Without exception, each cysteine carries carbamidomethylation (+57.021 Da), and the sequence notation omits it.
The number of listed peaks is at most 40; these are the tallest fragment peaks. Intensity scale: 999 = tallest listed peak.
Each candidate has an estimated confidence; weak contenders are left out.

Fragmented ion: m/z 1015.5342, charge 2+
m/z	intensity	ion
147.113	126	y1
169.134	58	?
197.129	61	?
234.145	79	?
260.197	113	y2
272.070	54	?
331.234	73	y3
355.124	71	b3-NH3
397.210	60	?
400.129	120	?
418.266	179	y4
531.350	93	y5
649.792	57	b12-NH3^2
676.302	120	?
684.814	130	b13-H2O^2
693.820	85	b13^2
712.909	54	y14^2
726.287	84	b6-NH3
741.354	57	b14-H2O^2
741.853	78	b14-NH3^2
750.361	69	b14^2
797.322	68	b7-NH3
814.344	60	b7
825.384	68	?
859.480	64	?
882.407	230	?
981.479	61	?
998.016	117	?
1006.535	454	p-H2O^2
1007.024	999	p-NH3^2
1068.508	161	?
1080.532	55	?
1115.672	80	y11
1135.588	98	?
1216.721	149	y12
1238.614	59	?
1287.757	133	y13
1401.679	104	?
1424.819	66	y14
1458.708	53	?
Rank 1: QQDFSHATGELTALLSAIK [high]
Mods: none
Molecular formula: C89H144N24O30
Precursor error: +2.9 ppm
Share of listed intensity explained: 67%
Stretches of unproven order: Q1-S5, G9-A13

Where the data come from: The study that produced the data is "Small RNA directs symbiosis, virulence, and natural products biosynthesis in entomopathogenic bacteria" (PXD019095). Sample: Photorhabdus laumondii. The protease used was trypsin. Acquisition was done on Q Exactive.